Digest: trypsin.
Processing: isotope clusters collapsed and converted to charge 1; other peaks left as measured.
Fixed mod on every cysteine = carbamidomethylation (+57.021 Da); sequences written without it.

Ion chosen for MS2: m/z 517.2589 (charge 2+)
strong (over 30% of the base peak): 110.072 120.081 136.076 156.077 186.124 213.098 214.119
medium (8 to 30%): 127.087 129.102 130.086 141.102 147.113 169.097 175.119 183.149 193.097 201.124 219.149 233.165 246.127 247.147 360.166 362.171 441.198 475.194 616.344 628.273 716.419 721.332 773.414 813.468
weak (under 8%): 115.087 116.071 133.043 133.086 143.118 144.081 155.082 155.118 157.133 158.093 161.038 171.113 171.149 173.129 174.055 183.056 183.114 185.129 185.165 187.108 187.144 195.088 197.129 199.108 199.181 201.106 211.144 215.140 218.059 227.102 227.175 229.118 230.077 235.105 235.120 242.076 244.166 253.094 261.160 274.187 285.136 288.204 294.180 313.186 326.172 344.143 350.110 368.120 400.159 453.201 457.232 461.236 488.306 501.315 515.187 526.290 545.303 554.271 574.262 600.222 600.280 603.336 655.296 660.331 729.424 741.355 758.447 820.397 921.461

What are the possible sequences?
NVVFVDFGH 99%

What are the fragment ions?
110.072 is immonium H, 120.081 is immonium F, 156.077 is y1, 186.124 is a2, 195.088 is y2-H2O, 213.098 is y2, 214.119 is b2, 313.186 is b3, 360.166 is y3, 362.171 is internal FVD, 475.194 is y4, 574.262 is y5, 721.332 is y6, 820.397 is y7